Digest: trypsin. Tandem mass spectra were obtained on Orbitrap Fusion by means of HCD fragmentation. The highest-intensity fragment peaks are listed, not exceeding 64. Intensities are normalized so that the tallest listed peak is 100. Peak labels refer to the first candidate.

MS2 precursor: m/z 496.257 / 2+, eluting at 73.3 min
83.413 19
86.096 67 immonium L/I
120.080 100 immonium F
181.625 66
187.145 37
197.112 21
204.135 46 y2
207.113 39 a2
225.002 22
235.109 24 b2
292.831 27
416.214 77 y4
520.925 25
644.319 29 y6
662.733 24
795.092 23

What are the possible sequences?
FSIDLPDGK - firm, 98%

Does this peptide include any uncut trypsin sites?
No site was missed.

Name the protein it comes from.
Homogentisate 1,2-dioxygenase (HGO, Q9ZRA2), residues 194 to 202; number of other genes with the same peptide: 2.